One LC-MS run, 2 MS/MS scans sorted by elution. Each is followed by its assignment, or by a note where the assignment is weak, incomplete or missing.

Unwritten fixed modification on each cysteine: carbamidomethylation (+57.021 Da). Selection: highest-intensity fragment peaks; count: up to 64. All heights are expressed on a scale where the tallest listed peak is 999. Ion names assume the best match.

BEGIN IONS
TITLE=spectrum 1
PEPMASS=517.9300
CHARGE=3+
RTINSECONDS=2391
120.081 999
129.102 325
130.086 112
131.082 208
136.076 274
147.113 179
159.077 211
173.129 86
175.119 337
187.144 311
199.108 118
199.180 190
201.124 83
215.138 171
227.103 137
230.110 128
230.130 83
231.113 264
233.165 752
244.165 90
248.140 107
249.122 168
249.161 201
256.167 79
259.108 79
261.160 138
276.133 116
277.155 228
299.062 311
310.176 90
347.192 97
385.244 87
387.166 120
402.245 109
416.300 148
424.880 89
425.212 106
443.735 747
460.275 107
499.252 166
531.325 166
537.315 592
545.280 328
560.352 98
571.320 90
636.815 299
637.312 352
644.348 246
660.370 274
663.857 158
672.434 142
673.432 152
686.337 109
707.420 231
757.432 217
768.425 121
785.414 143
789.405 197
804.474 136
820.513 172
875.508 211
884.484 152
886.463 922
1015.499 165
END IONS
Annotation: imm F (120.08); y1 (175.12); a2 (233.17); b2 (261.16); y3 (416.30); y7(2+) (443.74); y8-H2O(2+) (499.25); y4 (531.33); y10-H2O(2+) (637.31); y5 (660.37); y6 (789.41); y7 (886.46); y8 (1015.50)
Best candidate: FIQ[+0.9840]FEPEEDIKR (0.65) / FIQFEPEEDIKR at M+1 (0.30)
The 1 Da shift has two readings: isotope or deamidation.
From protein: Ufm1-specific protease 2 (UFSP2, Q9NUQ7)
Species: Homo sapiens

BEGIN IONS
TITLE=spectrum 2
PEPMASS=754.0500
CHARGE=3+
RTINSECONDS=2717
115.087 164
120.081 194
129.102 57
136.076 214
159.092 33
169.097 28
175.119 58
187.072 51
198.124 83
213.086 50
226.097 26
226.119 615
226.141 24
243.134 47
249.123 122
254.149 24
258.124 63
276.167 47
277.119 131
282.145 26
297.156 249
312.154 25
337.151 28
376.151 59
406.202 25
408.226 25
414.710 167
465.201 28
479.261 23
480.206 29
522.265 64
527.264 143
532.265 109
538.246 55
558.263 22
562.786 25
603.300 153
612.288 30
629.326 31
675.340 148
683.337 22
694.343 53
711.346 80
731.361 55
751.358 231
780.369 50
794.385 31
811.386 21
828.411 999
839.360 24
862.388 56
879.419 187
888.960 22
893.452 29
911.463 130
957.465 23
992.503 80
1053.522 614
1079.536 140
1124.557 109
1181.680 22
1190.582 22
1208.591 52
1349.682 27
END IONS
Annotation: imm W (159.09); int. PA (169.10); y1 (175.12); int. EG (187.07); int. PQ-CO (198.12); int. PQ (226.12); b2 (258.12); int. PQA (297.16); y8(2+) (414.71); int. PQAPQ (522.27); y10(2+) (527.26); y5 (532.27); y11(2+) (562.79); y6 (603.30); y13(2+) (675.34); b7 (711.35); y7 (731.36); b8-H2O (780.37); y8-NH3 (811.39); y8 (828.41); b9-H2O (893.45); b9 (911.46); y10 (1053.52); y11 (1124.56); b12-NH3 (1190.58); y13 (1349.68)
Best candidate: WAEGPAVSLPQAPQPQAGGWGR (0.99)
From protein: DENN domain-containing protein 11 (DENND11, A4D1U4)
Species: Homo sapiens

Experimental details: The material is from Homo sapiens. Proteolytic enzyme: trypsin. For these spectra the fragmentation method was HCD.